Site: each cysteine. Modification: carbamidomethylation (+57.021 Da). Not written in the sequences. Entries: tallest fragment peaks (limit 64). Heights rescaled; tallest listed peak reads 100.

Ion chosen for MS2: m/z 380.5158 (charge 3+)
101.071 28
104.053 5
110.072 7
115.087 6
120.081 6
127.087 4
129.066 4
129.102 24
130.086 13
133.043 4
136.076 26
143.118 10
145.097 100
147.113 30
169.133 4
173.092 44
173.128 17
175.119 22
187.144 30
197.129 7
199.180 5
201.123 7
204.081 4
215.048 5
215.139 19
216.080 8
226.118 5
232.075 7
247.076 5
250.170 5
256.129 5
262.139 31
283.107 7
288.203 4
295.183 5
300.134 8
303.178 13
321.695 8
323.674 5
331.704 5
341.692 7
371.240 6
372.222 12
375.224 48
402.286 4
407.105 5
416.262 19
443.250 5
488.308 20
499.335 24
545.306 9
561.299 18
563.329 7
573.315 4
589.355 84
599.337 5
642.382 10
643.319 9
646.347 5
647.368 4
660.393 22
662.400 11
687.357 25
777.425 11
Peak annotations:
ion	m/z
y1 +K	147.113
y3 +VR	402.286
y4 +P	499.335
y4++	250.170
y5 +Y	662.400
y5++	331.704
y6 +D	777.425
b2 +AC	232.075
y1-H2O	129.102
y1-NH3	130.086
a2	204.081
imm(M)	104.053
imm(C(cam))	133.043
imm(Y)	136.076
Best candidate: ACMDYPVRK - 99%
Modifications: only the fixed ones
Calculated monoisotopic mass: 1138.5263 Da
Intensity explained: 19%
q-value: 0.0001
Protein match: Pituitary tumor-transforming gene 1 protein-interacting protein (Pttg1ip, Q8R143)
Observed mass: 1138.526 Da
Order taken from the database: A1-C2, V7-R8

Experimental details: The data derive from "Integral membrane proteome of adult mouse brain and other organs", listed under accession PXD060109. Species sampled: Mus musculus. Enzyme: trypsin.